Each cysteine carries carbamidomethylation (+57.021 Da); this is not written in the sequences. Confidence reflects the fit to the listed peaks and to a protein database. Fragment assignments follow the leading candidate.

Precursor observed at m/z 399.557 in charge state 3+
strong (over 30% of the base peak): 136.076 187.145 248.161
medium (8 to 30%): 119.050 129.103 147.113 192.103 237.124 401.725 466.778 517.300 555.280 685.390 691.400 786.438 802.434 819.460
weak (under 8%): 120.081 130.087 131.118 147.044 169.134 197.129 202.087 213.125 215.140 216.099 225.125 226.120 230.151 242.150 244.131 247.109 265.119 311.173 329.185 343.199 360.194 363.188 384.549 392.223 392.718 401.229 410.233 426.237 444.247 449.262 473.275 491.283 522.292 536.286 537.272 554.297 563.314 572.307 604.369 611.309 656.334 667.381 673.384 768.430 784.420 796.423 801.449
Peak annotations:
| m/z | ion |
|---|---|
| 147.11 | y1 |
| 248.16 | y2 |
| 363.19 | y3 |
| 491.28 | y4 |
| 604.37 | y5 |
| 691.40 | y6 |
| 819.46 | y7 |
| 410.23 | y7 2+ |
| 466.78 | y8 2+ |
| 517.30 | y9 2+ |
| 265.12 | b2 |
| 129.10 | y1-H2O |
| 130.09 | y1-NH3 |
| 230.15 | y2-H2O |
| 473.28 | y4-H2O |
| 673.38 | y6-H2O |
| 801.45 | y7-H2O |
| 802.43 | y7-NH3 |
| 401.23 | y7-H2O 2+ |
| 247.11 | b2-H2O |
| 360.19 | b3-H2O |
| 237.12 | a2 |
| 187.15 | int. TI-CO |
| 197.13 | int. TI-H2O |
| 215.14 | int. TI |
| 216.10 | int. QS |
| 242.15 | int. IQ |
| 244.13 | int. KD |
| 311.17 | int. IQS-H2O |
| 329.19 | int. IQS |
| 343.20 | int. TIQ |
| 444.25 | int. SLKD |
| 136.08 | imm Y |
Best candidate: YTIQSLKDTK [99%]
PTMs: none; Elemental formula: C53H89N13O18; Calculated mass: 1195.6449 Da; Explained intensity: 76%; Cleavages seen: 9 of 9; Protein match: Charged multivesicular body protein 5 (CHMP5, Q9NZZ3); Position in protein: 94-103; Taxon: Homo sapiens; Measured neutral mass: 1195.649 Da

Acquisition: This sample is of Homo sapiens origin. Ion dissociation was performed by HCD.